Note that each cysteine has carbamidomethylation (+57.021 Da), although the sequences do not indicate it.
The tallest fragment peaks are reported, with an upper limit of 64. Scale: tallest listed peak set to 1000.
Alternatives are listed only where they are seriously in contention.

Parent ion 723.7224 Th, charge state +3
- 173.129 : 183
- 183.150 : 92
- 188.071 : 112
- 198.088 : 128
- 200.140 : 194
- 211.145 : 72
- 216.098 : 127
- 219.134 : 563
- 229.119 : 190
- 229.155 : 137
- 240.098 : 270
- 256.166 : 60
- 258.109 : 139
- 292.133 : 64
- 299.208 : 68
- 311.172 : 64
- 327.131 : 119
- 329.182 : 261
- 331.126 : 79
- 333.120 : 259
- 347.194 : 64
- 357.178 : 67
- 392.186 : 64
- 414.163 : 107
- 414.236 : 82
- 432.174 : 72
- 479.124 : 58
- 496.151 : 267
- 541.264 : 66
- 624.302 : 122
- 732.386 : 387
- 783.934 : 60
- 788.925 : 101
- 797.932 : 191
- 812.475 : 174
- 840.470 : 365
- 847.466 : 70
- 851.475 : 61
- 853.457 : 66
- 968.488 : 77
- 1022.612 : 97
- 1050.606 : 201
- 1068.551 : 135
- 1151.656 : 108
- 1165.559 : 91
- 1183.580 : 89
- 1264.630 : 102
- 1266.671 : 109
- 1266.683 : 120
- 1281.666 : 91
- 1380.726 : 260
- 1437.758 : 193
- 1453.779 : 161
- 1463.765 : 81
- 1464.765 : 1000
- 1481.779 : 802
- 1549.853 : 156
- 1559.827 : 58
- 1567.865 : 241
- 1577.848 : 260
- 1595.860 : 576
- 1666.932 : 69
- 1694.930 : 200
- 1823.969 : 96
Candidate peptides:
  AKVDGNRVPITDNTIVEQSL, secure, 99%
Modified residues: none; Chemical formula: C92H157N27O33; Calculated mass: 2168.1437 Da; Mass error: +0.8 ppm; Share of listed intensity explained: 52%; Protein: Large ribosomal subunit protein uL30 (rpl-7, O01802); Species: Caenorhabditis elegans; Observed mass: 2168.145 Da; Order not fixed by the main ion series: A1-K2, G5-V8, P9-I10, S19-L20
Explained peaks:
- 173.129 : 183 <?>
- 183.150 : 92 <int(PI-CO)>
- 188.071 : 112 <?>
- 198.088 : 128 <int(NT-H2O)>
- 200.140 : 194 <b2>
- 211.145 : 72 <int(PI)>
- 216.098 : 127 <int(NT)>
- 219.134 : 563 <y2>
- 229.119 : 190 <int(VE)>
- 229.155 : 137 <?>
- 240.098 : 270 <int(EQ-H2O)>
- 256.166 : 60 <?>
- 258.109 : 139 <int(EQ)>
- 292.133 : 64 <?>
- 299.208 : 68 <b3>
- 311.172 : 64 <?>
- 327.131 : 119 <?>
- 329.182 : 261 <y3-H2O>
- 331.126 : 79 <int(TDN)>
- 333.120 : 259 <?>
- 347.194 : 64 <y3>
- 357.178 : 67 <int(VEQ)>
- 392.186 : 64 <?>
- 414.163 : 107 <?>
- 414.236 : 82 <b4>
- 432.174 : 72 <int(TDNT)>
- 479.124 : 58 <?>
- 496.151 : 267 <?>
- 541.264 : 66 <int(PITDN)>
- 624.302 : 122 <?>
- 732.386 : 387 <b14-H2O(2+)>
- 783.934 : 60 <y14-H2O(2+)>
- 788.925 : 101 <b15-H2O(2+)>
- 797.932 : 191 <b15(2+)>
- 812.475 : 174 <a8>
- 840.470 : 365 <b8>
- 847.466 : 70 <b16(2+)>
- 851.475 : 61 <?>
- 853.457 : 66 <?>
- 968.488 : 77 <?>
- 1022.612 : 97 <a10>
- 1050.606 : 201 <b10>
- 1068.551 : 135 <?>
- 1151.656 : 108 <b11>
- 1165.559 : 91 <?>
- 1183.580 : 89 <?>
- 1264.630 : 102 <?>
- 1266.671 : 109 <?>
- 1266.683 : 120 <b12>
- 1281.666 : 91 <?>
- 1380.726 : 260 <b13>
- 1437.758 : 193 <?>
- 1453.779 : 161 <a14>
- 1463.765 : 81 <b14-H2O>
- 1464.765 : 1000 <?>
- 1481.779 : 802 <b14>
- 1549.853 : 156 <?>
- 1559.827 : 58 <?>
- 1567.865 : 241 <?>
- 1577.848 : 260 <?>
- 1595.860 : 576 <?>
- 1666.932 : 69 <?>
- 1694.930 : 200 <?>
- 1823.969 : 96 <?>

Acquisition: Sample source (organism): Caenorhabditis elegans. The sample: strain: syp-4::ha(ie29); gfp::cosa-1(meIs8); genotype: HA-tagged SYP-4, GFP-tagged COSA-1; material: meiotic nuclei from germline; time: young adult (48 hours after L1); medium: peptone-enriched nematode growth medium with E. coli OP50; treatment: bait: anti-HA antibody (SYP-4::HA); extract: anti-HA immunoprecipitation, in-gel digestion. Digest: chymotrypsin.